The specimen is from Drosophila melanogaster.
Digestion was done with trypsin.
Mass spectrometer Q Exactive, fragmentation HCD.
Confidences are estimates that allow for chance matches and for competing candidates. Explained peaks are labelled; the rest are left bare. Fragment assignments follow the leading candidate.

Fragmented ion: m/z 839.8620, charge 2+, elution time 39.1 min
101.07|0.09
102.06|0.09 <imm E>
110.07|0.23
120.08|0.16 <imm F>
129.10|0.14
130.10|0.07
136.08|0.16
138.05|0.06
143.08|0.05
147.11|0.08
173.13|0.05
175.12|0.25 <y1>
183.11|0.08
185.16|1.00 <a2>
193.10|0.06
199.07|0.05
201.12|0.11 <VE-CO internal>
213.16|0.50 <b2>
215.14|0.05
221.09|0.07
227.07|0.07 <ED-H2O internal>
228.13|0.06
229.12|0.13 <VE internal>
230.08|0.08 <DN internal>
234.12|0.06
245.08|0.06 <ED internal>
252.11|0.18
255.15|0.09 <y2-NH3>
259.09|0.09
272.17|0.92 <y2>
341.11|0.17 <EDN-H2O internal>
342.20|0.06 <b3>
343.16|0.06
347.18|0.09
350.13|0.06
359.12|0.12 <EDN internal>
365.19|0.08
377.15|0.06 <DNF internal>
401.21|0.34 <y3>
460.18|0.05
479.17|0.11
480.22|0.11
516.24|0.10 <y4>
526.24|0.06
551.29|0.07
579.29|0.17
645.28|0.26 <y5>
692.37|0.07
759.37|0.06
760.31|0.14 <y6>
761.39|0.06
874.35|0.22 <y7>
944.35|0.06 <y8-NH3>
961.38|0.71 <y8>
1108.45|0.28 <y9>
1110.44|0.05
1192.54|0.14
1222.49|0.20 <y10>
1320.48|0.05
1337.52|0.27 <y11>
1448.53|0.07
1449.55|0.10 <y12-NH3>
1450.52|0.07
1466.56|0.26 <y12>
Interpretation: IVEDNFSNDEDEPR [0.99]
Formula: C69H103N19O30
Precursor error: -1.4 ppm
Bond coverage: 12 of 13
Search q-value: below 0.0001
Protein: Lysine-specific demethylase 5 (Kdm5, Q9VMJ7)
Residues: 1468-1481
Organism: Drosophila melanogaster
Observed mass: 1677.709 Da
Order taken from the database: I1-V2